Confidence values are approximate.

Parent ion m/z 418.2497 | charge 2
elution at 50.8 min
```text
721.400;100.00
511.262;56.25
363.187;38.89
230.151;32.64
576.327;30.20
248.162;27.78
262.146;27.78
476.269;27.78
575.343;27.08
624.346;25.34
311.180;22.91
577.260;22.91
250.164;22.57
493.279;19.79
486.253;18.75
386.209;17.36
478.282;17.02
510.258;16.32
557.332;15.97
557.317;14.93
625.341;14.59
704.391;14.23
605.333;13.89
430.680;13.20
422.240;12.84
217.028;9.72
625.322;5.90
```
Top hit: LFVIDTK (probable, 95%)
Elemental formula: C40H66N8O11
Theoretical neutral mass: 834.4851 Da
Precursor error: -0.3 ppm
Backbone bonds with an ion: 4 of 6
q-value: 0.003
Measured neutral mass: 834.485 Da
Residues the ladder does not order: L1-F2, T6-K7
Interpreted peaks:
| m/z | ion |
|---|---|
| 230.15 | y2-H2O |
| 248.16 | y2 |
| 363.19 | y3 |
| 476.27 | y4 |
| 557.33 | y5-H2O |
| 575.34 | y5 |
| 704.39 | y6-H2O |

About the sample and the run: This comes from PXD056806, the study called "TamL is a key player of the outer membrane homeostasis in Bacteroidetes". The sample analysed here came from Flavobacterium johnsoniae. Sample conditions: medium: CYE medium. The enzyme used for digestion was trypsin. Spectra were acquired on timsTOF Pro.